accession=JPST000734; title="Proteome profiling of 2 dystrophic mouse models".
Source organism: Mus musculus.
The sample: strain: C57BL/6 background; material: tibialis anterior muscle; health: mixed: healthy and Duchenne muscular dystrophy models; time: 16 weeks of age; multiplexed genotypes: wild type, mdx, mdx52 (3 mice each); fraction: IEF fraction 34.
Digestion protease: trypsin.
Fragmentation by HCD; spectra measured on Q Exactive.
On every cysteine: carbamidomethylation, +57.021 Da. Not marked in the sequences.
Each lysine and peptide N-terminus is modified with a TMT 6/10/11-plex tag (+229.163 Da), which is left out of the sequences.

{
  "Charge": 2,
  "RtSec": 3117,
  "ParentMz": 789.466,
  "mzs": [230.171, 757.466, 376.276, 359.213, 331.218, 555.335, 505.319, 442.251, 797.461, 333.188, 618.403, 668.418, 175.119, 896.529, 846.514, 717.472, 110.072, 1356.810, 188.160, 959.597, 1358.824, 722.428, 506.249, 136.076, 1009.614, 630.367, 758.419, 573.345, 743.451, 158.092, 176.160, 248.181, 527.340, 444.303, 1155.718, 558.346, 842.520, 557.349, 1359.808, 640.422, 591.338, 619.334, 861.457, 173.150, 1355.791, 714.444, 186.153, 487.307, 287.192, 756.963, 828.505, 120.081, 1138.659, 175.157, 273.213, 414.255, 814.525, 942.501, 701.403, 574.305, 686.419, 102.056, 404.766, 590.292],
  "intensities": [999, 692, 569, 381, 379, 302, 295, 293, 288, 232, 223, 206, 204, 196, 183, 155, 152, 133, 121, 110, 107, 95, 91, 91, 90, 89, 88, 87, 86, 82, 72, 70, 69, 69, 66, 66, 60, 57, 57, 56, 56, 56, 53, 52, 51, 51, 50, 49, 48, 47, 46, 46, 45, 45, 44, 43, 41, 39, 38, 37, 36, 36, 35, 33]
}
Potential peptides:
1) EM(ox)LIEVIEK, 0.99
Mods: oxidation on M2; Formula: C65[13C]8H126N12[15N]2O21S; Theoretical neutral mass: 1576.9152 Da; Explained intensity: 67%; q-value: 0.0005; Residues whose order the peaks leave open: none
Peak assignments:
y1 +K: 376.28
y2 +E: 505.32
y3 +I: 618.40
y4 +V: 717.47
y5 +E: 846.51
y6 +I: 959.60
b1 +E: 359.21
b2 +M(ox): 506.25
b3 +L: 619.33
b5 +IE: 861.46
y2-H2O: 487.31
y5-H2O: 828.51
y8-CH4SO: 1155.72
b2-CH4SO: 442.25
b3-CH4SO: 555.34
b4-CH4SO: 668.42
b5-CH4SO: 797.46
b6-CH4SO: 896.53
b7-CH4SO: 1009.61
b8-CH4SO: 1138.66
a1: 331.22
a3: 591.34
p-CH4SO++: 757.47
Imm-E: 102.06
whole tag: 230.17